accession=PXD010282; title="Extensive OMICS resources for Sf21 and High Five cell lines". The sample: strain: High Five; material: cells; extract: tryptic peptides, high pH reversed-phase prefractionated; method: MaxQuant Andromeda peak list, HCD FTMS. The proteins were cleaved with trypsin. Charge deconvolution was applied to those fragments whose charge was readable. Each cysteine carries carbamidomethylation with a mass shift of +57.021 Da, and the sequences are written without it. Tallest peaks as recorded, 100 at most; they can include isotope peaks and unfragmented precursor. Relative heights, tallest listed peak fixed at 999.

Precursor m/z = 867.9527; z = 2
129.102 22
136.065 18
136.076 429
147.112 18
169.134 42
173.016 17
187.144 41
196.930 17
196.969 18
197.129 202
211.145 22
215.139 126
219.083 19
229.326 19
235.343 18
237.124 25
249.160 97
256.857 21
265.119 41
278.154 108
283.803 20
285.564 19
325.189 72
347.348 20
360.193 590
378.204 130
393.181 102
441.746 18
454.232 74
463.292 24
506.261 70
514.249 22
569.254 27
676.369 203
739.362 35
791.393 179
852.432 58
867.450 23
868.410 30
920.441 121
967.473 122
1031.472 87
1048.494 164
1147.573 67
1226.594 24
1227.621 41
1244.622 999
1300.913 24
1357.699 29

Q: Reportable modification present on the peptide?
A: Yes, specifically deamidation on N9.

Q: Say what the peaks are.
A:
y1-H2O+	129.10
Imm-Y	136.08
y1+	147.11
a2+	187.14
b2-H2O+	197.13
int LP	211.15
b2+	215.14
int TY-CO	237.12
int TY	265.12
y2+	278.15
int PVQ	325.19
b3-H2O+	360.19
b3+	378.20
y3+	393.18
int PVQE	454.23
y4+	506.26
int PVQEN(+0.98)	569.25
y6+	676.37
y7+	791.39
y8+	920.44
y9-NH3+	1031.47
y9+	1048.49
y10+	1147.57
y11-H2O+	1226.59
y11+	1244.62
y12+	1357.70

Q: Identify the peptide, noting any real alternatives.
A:
1. ITYLPVQEN(+0.98)GIIDMK: 0.99

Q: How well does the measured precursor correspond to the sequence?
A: The error is -0.1 ppm relative to the theoretical m/z of 867.9528.

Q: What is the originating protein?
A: cysteine desulfurase (LOC113493504, A0A7E5VG99, Trichoplusia ni), residues 172 to 186.

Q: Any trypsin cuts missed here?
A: It has none.

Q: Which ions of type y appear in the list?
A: y1, y2, y3, y4, y6, y7, y8, y9, y10, y11 and y12.